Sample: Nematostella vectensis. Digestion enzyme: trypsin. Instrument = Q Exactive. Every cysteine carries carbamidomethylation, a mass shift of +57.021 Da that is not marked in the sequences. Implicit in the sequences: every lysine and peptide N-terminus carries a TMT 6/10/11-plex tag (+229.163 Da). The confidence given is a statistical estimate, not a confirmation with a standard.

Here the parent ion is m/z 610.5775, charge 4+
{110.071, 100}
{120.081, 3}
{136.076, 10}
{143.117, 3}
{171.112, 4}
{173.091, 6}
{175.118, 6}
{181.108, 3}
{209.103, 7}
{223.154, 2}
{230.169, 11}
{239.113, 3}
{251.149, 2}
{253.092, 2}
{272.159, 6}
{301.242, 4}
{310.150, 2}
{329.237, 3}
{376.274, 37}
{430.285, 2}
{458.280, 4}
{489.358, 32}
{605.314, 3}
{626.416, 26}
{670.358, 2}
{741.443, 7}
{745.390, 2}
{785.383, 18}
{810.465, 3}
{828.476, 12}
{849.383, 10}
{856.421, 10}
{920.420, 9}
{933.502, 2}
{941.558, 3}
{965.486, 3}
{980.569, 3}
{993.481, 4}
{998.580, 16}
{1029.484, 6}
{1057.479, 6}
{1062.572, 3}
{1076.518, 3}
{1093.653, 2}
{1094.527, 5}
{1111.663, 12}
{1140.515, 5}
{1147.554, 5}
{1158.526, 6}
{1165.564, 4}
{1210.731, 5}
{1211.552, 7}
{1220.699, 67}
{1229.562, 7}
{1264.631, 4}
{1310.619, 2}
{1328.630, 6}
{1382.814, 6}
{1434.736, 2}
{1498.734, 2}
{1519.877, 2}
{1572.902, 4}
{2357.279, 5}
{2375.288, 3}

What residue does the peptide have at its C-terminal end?
K, lysine.

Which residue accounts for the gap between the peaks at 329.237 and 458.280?
gap=129.043; residue=glutamate (E); residue mass=129.043

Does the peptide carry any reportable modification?
Yes, it is modified: oxidation on M3.

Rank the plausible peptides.
VEM(ox)EDAHTAVIGLSDHLK (99%)

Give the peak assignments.
* 110.071 = imm(H)
* 376.274 = y1
* 489.358 = y2
* 626.416 = y3
* 785.383 = b5-CH4SO
* 998.580 = y7
* 828.476 = y5
* 1111.663 = y8
* 230.169 = tag ion
* 856.421 = b6-CH4SO
* 849.383 = b5
* 920.420 = b6
* 209.103 = int AH
* 1211.552 = b9-H2O
* 1229.562 = b9
* 741.443 = y4
* 1328.630 = b10
* 1382.814 = y11
* 1029.484 = a7
* 1158.526 = b8
* 1057.479 = b7
* 173.091 = int TA
* 272.159 = int TAV
* 1094.527 = b8-CH4SO
* 1210.731 = y9
* 1140.515 = b8-H2O
* 1165.564 = b9-CH4SO
* 458.280 = b2
* 993.481 = b7-CH4SO
* 171.112 = int AV
* 1264.631 = b10-CH4SO
* 1572.902 = y13-H2O
* 301.242 = a1
* 941.558 = y6
* 329.237 = b1
* 143.117 = int AV-CO
* 181.108 = int AH-CO
* 239.113 = int HT
* 605.314 = b3
* 810.465 = y5-H2O
* 980.569 = y7-H2O
* 223.154 = int HL-CO
* 1093.653 = y8-H2O
* 1519.877 = y12
* 251.149 = int HL
* 1498.734 = b12
* 1310.619 = b10-H2O
* 253.092 = int DH
* 430.285 = a2
* 1434.736 = b12-CH4SO
* 670.358 = b4-CH4SO
* 310.150 = int AHT

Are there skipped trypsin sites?
The peptide contains none.